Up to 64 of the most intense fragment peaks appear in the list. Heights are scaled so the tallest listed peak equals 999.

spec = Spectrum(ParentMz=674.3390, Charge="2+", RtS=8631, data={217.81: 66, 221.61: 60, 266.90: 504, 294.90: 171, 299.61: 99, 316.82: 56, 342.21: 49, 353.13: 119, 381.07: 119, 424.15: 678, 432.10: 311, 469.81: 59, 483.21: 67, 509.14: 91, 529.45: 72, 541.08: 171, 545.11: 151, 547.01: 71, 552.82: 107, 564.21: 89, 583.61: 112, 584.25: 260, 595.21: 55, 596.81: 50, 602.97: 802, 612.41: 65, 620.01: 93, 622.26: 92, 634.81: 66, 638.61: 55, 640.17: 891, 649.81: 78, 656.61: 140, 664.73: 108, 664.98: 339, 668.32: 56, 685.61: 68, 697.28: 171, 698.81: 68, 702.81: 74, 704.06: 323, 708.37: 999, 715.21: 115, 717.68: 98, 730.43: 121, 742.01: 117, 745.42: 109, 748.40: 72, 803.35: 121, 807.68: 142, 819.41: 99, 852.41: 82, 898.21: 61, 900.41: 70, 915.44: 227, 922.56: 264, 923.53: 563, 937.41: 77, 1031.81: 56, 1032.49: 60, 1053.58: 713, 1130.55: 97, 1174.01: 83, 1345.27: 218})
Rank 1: FFMDVYIDVAK
Certainty: 0.99
Mods: none
Molecular formula: C65H94N12O17S
Calculated mass: 1346.6581 Da
Bonds covered: 7 of 10
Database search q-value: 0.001
Protein match: PadB1: phenylacetyl-CoA:acceptor oxidoreductase, subunit B (padB1, K0N2N7)
Residues: 599-609
Protein's organism: Desulfobacula toluolica
Observed mass: 1346.663 Da
Ion assignments: {"708.37": "y6", "640.17": "b5", "1053.58": "y9", "266.90": "a2", "664.98": "precursor-H2O²⁺", "432.10": "y4", "922.56": "y8", "541.08": "b4", "294.90": "b2", "545.11": "y5", "803.35": "b6", "1130.55": "b9", "622.26": "b5-H2O", "898.21": "b7-H2O"}

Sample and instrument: Taxon: Desulfobacula toluolica Tol2. Experimental condition: strain: Tol2; material: cells. The peptides result from digestion with trypsin. Recorded on Bruker Daltonics amaZon series. Expect fragment mass errors of up to 0.5 m/z.